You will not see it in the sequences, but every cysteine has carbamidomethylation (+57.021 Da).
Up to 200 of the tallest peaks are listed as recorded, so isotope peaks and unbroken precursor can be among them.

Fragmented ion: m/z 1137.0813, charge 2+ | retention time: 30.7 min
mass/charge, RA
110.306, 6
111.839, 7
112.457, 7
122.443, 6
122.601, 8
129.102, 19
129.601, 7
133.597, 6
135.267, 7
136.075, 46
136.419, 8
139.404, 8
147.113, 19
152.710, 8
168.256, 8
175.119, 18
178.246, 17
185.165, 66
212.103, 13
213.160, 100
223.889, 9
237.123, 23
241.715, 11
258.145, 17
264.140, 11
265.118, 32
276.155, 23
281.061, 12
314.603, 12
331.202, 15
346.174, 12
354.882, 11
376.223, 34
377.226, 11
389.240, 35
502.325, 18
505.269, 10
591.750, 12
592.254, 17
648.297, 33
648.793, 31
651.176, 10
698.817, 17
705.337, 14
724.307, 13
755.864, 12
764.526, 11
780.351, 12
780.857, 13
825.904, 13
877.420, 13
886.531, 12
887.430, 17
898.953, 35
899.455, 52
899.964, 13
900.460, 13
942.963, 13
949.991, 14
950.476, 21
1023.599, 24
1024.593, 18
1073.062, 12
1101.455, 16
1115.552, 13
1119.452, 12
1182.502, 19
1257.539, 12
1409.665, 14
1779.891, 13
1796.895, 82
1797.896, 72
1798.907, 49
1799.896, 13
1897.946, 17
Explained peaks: 147.113: y1 +K; 276.155: y2 +E; 389.240: y3 +I; 502.325: y4 +I; 886.531: y7 +RDI; 1023.599: y8 +H; 1796.895: y15; 898.953: y15++; 1897.946: y16 +T; 213.160: b2 +VI; 376.223: b3 +Y; 942.963: b16++; 129.102: y1-H2O; 258.145: y2-H2O; 877.420: b15-H2O++; 185.165: a2; 212.103: int. PN; 237.123: int. YT-CO; 265.118: int. YT; 136.075: imm. Y; 377.226: b3 M+1; 899.455: y15++ M+1; 899.964: y15++ M+2; 900.460: y15++ M+3; 1024.593: y8 M+1; 1797.896: y15 M+1; 1798.907: y15 M+2; 1799.896: y15 M+3
Proposed peptides:
1. VIYTPNSECSVHRDIIIEK (very strong)
Modifications: only the fixed ones
Elemental formula: C99H161N27O32S
Theoretical neutral mass: 2272.1522 Da
Precursor error: -1.8 ppm
Share of listed intensity explained: 60%
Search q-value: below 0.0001
Observed mass: 2272.148 Da
Residues the ladder does not order: V1-I2, P5-V11, R13-I15

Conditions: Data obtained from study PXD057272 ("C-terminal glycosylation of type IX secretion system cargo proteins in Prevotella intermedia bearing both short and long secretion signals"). Organism: Prevotella intermedia ATCC 25611 = DSM 20706. Recorded for this sample: strain: ATCC 25611; medium: brain-heart infusion and tryptic soy broth with hemin, vitamin K and cysteine; time: 24 h growth. Cleavage enzyme: trypsin. MS/MS acquired on Orbitrap Fusion Lumos.